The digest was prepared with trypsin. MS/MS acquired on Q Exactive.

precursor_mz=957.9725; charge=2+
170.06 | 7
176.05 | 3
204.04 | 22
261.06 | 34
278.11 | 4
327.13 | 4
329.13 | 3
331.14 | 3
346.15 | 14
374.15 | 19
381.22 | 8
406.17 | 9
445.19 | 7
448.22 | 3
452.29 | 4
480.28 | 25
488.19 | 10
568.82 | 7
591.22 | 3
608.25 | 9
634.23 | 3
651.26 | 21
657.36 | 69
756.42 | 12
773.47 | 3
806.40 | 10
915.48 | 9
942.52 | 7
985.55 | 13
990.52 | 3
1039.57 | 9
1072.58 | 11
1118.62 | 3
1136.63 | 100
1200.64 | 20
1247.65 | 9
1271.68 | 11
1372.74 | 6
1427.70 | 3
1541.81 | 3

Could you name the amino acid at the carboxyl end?
K, lysine.

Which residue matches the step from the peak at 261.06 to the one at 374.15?
Measured gap 113.09 versus residue mass 113.08: a match to leucine or isoleucine (L/I).

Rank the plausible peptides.
(+43.01)-C(+57.02)GINYQPPSVVPGGDLAK, 0.90

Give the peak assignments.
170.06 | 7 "none"
176.05 | 3 "a1"
204.04 | 22 "b1"
261.06 | 34 "b2"
278.11 | 4 "int(NY)"
327.13 | 4 "int(PGGD)"
329.13 | 3 "none"
331.14 | 3 "none"
346.15 | 14 "a3"
374.15 | 19 "b3"
381.22 | 8 "int(PPSV)"
406.17 | 9 "int(NYQ)"
445.19 | 7 "none"
448.22 | 3 "int(GINY)"
452.29 | 4 "none"
480.28 | 25 "int(PPSVV)"
488.19 | 10 "b4"
568.82 | 7 "y12 2+"
591.22 | 3 "none"
608.25 | 9 "none"
634.23 | 3 "b5-NH3"
651.26 | 21 "b5"
657.36 | 69 "y7"
756.42 | 12 "y8"
773.47 | 3 "none"
806.40 | 10 "none"
915.48 | 9 "none"
942.52 | 7 "y10"
985.55 | 13 "none"
990.52 | 3 "none"
1039.57 | 9 "y11"
1072.58 | 11 "none"
1118.62 | 3 "y12-H2O"
1136.63 | 100 "y12"
1200.64 | 20 "none"
1247.65 | 9 "y13-NH3"
1271.68 | 11 "none"
1372.74 | 6 "none"
1427.70 | 3 "none"
1541.81 | 3 "y15"

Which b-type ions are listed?
b1, b2, b3, b4 and b5.

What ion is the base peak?
Peak at m/z 1136.63, assigned y12: the last 12 residues (PPSVVPGGDLAK), charge 1+.